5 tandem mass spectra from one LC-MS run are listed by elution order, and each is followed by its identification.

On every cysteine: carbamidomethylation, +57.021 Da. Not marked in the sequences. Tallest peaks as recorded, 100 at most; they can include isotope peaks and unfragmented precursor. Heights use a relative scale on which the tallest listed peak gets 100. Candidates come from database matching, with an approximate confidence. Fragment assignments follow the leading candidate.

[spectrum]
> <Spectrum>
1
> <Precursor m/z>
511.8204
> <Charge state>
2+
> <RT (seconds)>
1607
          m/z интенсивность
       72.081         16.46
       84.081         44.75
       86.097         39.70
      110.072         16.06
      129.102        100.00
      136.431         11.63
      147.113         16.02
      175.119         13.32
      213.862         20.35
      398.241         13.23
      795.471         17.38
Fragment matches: 147.113 y1; 795.471 y7; 398.241 y7++; 129.102 y1-H2O; 72.081 imm V; 84.081 imm K-NH3; 86.097 imm L/I; 110.072 imm H
Candidate sequences:
1. KVHITSPIK (90%)
Precursor error: -2.1 ppm
Matched intensity: 85%

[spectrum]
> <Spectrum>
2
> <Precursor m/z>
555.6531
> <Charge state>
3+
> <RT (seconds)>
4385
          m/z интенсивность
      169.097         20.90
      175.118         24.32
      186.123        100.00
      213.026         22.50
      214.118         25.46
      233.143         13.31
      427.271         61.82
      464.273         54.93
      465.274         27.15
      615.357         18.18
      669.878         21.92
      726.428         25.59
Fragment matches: 175.118 y1; 427.271 y7++; 669.878 y12++; 214.118 b2; 186.123 a2
Candidate sequences:
1. NVIAADLDPNRVIVR (90%)
Precursor error: +0.3 ppm
Matched intensity: 56%

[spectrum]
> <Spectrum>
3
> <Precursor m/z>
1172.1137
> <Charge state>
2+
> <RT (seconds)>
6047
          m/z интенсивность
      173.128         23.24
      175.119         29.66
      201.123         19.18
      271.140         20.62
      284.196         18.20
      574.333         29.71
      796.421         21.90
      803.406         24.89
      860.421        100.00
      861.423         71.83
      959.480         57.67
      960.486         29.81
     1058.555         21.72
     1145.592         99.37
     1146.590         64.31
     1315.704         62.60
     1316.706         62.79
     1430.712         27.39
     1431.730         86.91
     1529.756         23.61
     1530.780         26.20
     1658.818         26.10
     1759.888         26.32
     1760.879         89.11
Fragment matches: 175.119 y1; 574.333 y6; 803.406 y9; 860.421 y10; 959.480 y11; 1058.555 y12; 1145.592 y13; 1315.704 y15; 1430.712 y16; 1658.818 y18; 1759.888 y19; 201.123 b2; 796.421 b8-H2O; 173.128 a2; 271.140 int(AQA); 861.423 y10 iso1; 960.486 y11 iso1; 1146.590 y13 iso1; 1316.706 y15 iso1
Candidate sequences:
1. TVAQALTEVDGLSVVGGGDSAAAVR (99%)
Precursor error: +2.2 ppm
Matched intensity: 77%

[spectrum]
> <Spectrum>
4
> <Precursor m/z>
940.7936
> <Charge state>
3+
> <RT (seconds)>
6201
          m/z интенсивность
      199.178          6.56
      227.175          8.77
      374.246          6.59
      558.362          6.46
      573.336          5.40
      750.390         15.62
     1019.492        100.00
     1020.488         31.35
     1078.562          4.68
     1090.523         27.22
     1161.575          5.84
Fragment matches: 750.390 y7; 1019.492 y10; 1090.523 y11; 1161.575 y12; 227.175 b2; 374.246 b3; 558.362 b5; 199.178 a2; 1020.488 y10 iso1
Candidate sequences:
1. LIFLAGACPLNDDGTTAAPGDYAAQAAR (90%)
Precursor error: +1.5 ppm
Matched intensity: 95%

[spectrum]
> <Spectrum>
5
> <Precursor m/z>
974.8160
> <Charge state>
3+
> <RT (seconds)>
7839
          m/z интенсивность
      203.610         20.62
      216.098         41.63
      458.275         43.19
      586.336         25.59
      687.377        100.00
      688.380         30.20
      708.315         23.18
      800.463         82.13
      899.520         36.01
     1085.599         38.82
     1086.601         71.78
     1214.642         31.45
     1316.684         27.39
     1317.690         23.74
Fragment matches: 458.275 y4; 586.336 y5; 687.377 y6; 800.463 y7; 899.520 y8; 1085.599 y10; 1214.642 y11; 216.098 b2; 688.380 y6 iso1
Candidate sequences:
1. TNYDEIDFSPIQALTEGEVITQSPVR (90%)
Precursor error: -1.1 ppm
Matched intensity: 72%

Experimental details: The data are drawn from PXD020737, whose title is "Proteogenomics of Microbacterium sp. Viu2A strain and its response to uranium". Sample from Microbacterium sp. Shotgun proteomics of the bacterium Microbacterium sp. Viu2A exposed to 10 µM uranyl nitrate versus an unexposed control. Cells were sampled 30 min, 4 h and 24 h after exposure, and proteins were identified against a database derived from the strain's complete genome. Experimental condition: strain: Viu2A. Proteins were cut into peptides with trypsin. The instrument was Q Exactive HF.